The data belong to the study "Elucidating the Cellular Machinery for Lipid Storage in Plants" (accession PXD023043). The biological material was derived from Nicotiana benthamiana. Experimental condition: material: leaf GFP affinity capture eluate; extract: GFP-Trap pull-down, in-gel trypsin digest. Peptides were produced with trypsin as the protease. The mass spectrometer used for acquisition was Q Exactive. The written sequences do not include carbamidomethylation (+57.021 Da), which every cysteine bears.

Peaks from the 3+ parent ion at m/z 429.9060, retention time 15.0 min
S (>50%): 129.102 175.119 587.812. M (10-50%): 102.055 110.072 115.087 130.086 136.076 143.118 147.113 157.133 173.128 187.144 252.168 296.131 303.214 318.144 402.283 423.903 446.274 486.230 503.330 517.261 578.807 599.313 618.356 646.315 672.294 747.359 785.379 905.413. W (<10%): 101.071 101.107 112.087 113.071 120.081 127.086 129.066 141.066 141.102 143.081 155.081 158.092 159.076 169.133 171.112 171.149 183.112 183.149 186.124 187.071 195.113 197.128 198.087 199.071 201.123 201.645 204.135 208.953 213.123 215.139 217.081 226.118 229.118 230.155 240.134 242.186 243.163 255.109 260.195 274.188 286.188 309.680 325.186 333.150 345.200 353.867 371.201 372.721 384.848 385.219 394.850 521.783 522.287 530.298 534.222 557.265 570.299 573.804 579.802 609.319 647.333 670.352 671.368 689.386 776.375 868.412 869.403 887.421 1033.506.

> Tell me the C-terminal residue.
R (arginine).

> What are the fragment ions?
{"101.107": "Imm-K", "112.087": "Imm-R-17", "158.092": "y1-17", "175.119": "y1", "201.123": "a2", "201.645": "y3^2+", "229.118": "b2", "243.163": "y4-18^2+", "252.168": "y4^2+", "286.188": "y2-17", "303.214": "y2", "309.680": "y5^2+", "345.200": "y6^2+", "353.867": "y9^3+", "371.201": "internal DRV", "385.219": "b3", "402.283": "y3", "423.903": "precursor-18^3+", "486.230": "internal DRVD", "503.330": "y4", "521.783": "y9-17^2+", "522.287": "y9-17^2+ 13C", "530.298": "y9^2+", "578.807": "y10-18^2+", "587.812": "y10^2+", "599.313": "b5", "618.356": "y5", "670.352": "b6", "785.379": "b7", "868.412": "b8-18", "869.403": "b8-17"}

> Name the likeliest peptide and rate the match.
IDRVDADTVKR
ID confidence: secure, 99%